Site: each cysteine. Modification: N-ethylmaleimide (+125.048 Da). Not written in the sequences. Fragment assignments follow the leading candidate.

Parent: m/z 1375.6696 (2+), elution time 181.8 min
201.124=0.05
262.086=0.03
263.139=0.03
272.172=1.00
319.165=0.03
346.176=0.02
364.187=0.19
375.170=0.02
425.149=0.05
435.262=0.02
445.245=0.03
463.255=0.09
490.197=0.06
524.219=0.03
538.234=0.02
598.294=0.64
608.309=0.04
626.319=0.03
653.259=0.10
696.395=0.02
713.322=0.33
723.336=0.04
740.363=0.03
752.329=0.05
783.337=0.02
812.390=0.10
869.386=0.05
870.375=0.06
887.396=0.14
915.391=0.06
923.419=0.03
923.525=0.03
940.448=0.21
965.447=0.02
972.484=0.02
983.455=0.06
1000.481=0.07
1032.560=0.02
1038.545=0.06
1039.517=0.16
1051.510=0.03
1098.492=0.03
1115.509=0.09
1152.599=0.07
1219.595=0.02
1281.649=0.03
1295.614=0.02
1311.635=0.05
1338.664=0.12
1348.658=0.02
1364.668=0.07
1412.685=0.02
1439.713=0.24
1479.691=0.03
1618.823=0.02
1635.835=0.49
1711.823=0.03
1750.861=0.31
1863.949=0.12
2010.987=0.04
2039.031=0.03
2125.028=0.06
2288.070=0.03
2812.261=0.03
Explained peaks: {"b2": 201.12, "internal NM(ox)": 262.09, "internal VY": 263.14, "y2": 272.17, "b3-H2O": 346.18, "b3": 364.19, "internal NM(ox)I": 375.17, "internal YNM(ox)": 425.15, "a4": 435.26, "b4-H2O": 445.25, "b4": 463.26, "internal NM(ox)ID": 490.20, "internal VYNM(ox)": 524.22, "internal YNM(ox)I": 538.23, "y5": 598.29, "b5-H2O": 608.31, "b5": 626.32, "y6": 713.32, "b6-NH3": 723.34, "b6": 740.36, "y7": 812.39, "b7-H2O": 869.39, "b7-NH3": 870.38, "b7": 887.40, "y8-NH3": 923.42, "y8": 940.45, "a8": 972.48, "b8-NH3": 983.46, "b8": 1000.48, "y9": 1039.52, "b9-CH4SO": 1051.51, "b9-NH3": 1098.49, "b9": 1115.51, "y10": 1152.60, "y11": 1281.65, "b11": 1311.64, "y12": 1338.66, "b12": 1412.69, "y13": 1439.71, "y15": 1635.84, "b15": 1711.82, "y16": 1750.86, "y17": 1863.95, "y18": 2010.99, "y19": 2125.03, "y20": 2288.07}
Proposed peptide: TVYVYNM(ox)IDPVTGEIVQVDPNDPR, probability 99%
Formula: C121H188N30O41S; Precursor mass error: -0.8 ppm; Bond coverage: 18 of 23; Organism: Drosophila melanogaster; Neutral mass: 2749.325 Da

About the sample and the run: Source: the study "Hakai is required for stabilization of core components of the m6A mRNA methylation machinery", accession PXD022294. The sample was obtained from Drosophila melanogaster. Recorded for this sample: strain: S2R+; material: cells; genotype: control knockdown (lacZ dsRNA). Digestion: trypsin. The mass spectrometer used was Q Exactive Plus, with HCD as the fragmentation method.